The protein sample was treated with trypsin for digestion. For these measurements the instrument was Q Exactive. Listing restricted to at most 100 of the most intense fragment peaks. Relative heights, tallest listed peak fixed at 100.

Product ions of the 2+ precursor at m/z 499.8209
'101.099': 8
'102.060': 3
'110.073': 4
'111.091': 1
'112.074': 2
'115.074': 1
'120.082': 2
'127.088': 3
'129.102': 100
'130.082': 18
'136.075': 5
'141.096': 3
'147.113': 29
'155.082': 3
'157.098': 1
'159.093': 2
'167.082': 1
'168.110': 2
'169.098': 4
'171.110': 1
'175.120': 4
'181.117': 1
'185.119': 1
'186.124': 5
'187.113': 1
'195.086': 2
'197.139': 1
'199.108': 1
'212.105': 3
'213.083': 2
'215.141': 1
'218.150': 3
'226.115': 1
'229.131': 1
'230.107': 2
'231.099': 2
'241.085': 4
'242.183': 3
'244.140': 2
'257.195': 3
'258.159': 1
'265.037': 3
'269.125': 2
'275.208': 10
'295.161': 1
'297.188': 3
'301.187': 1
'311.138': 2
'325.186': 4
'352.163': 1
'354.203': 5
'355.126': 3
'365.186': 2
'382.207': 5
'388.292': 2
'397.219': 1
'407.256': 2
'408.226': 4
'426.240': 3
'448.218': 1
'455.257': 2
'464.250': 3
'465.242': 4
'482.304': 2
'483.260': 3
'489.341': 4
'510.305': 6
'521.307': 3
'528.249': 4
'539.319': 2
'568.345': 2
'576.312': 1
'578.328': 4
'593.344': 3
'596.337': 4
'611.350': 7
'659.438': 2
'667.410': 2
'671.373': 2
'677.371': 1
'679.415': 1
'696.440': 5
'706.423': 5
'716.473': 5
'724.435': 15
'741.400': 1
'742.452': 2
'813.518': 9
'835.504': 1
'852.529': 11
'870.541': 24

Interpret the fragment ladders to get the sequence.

The precursor sits at m/z 499.8209 with charge 2+, so the neutral mass is 997.627 Da.

Start at 19.018 (water plus a proton) and follow the y series from the C-terminus:
y1 147.113: +128.095 = K
y2 275.208: +128.095 = K
y3 388.292: +113.084 = L/I
y4 489.341: +101.049 = T
y6 659.438: +170.097 = a gap that could be A + V, or G + L/I
y7 716.473: +57.035 = G
y8 813.518: +97.045 = P
y9 870.541: +57.023 = G
Last y ion to whole peptide (MH+): 128.09 = K

b series, reading in from the N-terminus, initial value a proton (1.007):
b2 186.124: +185.117 = a gap that could be G + K
b 397.219: +211.095 = a gap that could be N + P
b 510.305: +113.086 = L/I
b 611.350: +101.045 = T
b 724.435: +113.085 = L/I
b 852.529: +128.094 = K
Final b -> MH+ less water: 128.09 = K

Between the cleavages of b 397.219 and y 659.438, by the precursor mass: 57.02 = G

The peptide in the match is KGPGGITIKK, at 997.628 Da by calculation. The mass differences alone cannot distinguish L from I.

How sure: high, 99%
Explained peaks:
y1-H2O	129.102
y1	147.113
b2-H2O	168.110
b2-NH3	169.098
b2	186.124
y2-H2O	257.195
internal GPGG	269.125
y2	275.208
internal PGGI	325.186
b8-NH3++	354.203
y3	388.292
b5	397.219
y4	489.341
b6	510.305
internal PGGITI	539.319
b7-H2O	593.344
b7	611.350
y6	659.438
a8	696.440
b8-H2O	706.423
y7	716.473
b8	724.435
y8	813.518
b9-NH3	835.504
b9	852.529
y9	870.541